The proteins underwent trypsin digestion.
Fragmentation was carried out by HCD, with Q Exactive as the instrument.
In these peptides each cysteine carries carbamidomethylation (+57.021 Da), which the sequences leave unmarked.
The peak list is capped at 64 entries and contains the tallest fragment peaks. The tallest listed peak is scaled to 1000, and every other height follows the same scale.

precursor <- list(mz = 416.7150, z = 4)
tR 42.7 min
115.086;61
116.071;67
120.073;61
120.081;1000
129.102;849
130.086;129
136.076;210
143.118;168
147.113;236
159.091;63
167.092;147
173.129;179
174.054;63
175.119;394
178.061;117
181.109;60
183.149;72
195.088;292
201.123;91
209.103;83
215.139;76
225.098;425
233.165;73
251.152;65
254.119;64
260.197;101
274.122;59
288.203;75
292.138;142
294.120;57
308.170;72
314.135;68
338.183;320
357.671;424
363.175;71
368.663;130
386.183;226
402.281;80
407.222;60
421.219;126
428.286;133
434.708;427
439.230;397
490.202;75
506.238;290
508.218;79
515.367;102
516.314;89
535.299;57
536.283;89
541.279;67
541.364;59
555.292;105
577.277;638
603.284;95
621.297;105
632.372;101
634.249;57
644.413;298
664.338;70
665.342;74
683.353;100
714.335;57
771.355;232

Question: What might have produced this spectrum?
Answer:
* SHLTPFLPGHAAMER, probability 0.99

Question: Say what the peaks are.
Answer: 120.081 imm(F), 167.092 internal GH-CO, 175.119 y1, 181.109 internal HA-CO, 195.088 internal GH, 209.103 internal HA, 215.139 internal LT, 225.098 b2, 251.152 internal HL, 274.122 internal AAM, 292.138 internal PGH, 338.183 b3, 357.671 y6++, 363.175 internal PGHA, 386.183 y7++, 421.219 b4-H2O, 434.708 y8++, 439.230 b4, 506.238 y4, 536.283 b5, 577.277 y5, 665.342 b6-H2O, 683.353 b6, 714.335 y6, 771.355 y7

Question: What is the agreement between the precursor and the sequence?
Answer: The m/z should be 416.7148 in theory, so the error is +0.5 ppm.

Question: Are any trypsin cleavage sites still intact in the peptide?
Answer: None were missed.

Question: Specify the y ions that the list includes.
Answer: y1, y4, y5, y6, y7 and y8.